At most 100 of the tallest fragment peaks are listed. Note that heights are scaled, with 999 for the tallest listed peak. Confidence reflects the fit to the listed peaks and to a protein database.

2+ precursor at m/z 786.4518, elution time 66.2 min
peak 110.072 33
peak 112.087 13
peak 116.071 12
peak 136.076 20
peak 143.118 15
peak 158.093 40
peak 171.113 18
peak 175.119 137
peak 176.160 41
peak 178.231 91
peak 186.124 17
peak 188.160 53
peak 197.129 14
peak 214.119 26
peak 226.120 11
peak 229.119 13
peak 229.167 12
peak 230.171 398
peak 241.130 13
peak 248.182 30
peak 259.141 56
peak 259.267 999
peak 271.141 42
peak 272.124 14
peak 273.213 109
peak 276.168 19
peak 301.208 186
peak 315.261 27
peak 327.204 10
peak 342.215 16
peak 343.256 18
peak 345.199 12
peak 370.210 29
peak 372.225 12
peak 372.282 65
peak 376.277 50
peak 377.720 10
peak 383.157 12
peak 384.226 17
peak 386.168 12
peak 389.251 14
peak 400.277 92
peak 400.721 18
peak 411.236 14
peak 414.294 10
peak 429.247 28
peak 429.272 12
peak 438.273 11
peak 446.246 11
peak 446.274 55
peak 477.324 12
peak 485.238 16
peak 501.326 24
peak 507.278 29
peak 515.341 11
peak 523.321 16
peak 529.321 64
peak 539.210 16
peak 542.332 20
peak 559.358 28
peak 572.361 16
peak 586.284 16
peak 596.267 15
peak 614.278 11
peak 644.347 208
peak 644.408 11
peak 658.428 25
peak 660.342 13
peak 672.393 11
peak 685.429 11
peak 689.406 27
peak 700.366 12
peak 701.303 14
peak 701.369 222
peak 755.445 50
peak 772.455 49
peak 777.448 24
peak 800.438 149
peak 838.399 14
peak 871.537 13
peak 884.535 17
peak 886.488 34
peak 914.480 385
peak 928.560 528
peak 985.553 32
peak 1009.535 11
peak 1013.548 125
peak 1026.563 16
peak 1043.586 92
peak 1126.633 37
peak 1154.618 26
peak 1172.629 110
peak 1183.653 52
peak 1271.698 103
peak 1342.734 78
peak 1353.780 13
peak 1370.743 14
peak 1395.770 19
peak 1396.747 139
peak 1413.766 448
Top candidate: [+229.1629]-AVEDGVNVIGLTR (0.99)
Mods: a TMT 6/10/11-plex tag on the N-terminus | Molecular formula: C65[13C]4H119N18[15N]O22 | Backbone bonds with an ion: 12 of 12 | Neutral mass: 1570.889 Da | Residues the ladder does not order: none
Peaks accounted for: 175.119 is y1; 276.168 is y2; 389.251 is y3; 446.274 is y4; 559.358 is y5; 658.428 is y6; 871.537 is y8; 928.560 is y9; 1043.586 is y10; 1172.629 is y11; 1271.698 is y12; 301.208 is b1; 400.277 is b2; 529.321 is b3; 644.347 is b4; 701.369 is b5; 800.438 is b6; 914.480 is b7; 1013.548 is b8; 1126.633 is b9; 1183.653 is b10; 158.093 is y1-NH3; 259.141 is y2-NH3; 372.225 is y3-NH3; 429.247 is y4-NH3; 542.332 is y5-NH3; 755.445 is y7-NH3; 1026.563 is y10-NH3; 1154.618 is y11-H2O; 273.213 is a1; 372.282 is a2; 501.326 is a3; 886.488 is a7; 985.553 is a8; 777.448 is precursor-H2O^2+; 143.118 is internal IG-CO; 171.113 is internal IG; 186.124 is internal VN-CO; 214.119 is internal VN; 229.119 is internal VE; 271.141 is internal GVN; 272.124 is internal DGV; 327.204 is internal NVI; 370.210 is internal GVNV; 384.226 is internal NVIG; 386.168 is internal DGVN; 112.087 is imm(R-NH3); 230.171 is cleaved tag

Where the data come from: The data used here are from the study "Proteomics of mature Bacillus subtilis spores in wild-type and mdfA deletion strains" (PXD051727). Material from Bacillus subtilis PY79 was analysed. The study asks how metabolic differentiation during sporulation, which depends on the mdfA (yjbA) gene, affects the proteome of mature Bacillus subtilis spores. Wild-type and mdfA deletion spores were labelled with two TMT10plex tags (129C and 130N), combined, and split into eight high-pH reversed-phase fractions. Conditions of this sample: strain: PY79; material: mature spores; extract: high pH reversed-phase peptide fraction; fraction: 3. Digestion enzyme: trypsin. Data acquired on Orbitrap Fusion.